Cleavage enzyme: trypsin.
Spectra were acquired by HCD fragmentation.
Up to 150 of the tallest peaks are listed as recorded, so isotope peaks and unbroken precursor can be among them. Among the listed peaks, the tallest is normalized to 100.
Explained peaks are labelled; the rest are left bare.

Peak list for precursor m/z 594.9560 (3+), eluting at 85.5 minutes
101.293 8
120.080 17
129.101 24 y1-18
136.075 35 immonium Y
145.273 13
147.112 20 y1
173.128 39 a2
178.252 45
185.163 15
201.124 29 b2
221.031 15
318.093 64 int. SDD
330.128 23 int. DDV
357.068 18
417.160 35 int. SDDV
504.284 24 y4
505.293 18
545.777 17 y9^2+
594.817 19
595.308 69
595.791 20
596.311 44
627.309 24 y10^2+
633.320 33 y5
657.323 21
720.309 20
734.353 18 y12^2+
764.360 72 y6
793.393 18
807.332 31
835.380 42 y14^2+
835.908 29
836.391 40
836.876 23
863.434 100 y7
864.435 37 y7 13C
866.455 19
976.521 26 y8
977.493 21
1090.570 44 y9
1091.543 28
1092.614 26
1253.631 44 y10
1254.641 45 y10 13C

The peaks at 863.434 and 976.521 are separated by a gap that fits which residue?
The match is leucine or isoleucine (L/I): gap 113.087, residue mass 113.084.

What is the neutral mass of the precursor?
Applying (m/z − 1.00728) × 3 yields 1781.846 Da.

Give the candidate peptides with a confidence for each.
1) ISDDVYNIVMENKDK, probability 0.99

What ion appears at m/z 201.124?
For m/z 201.124, the assignment is b2: the first 2 residues (IS), charge 1+.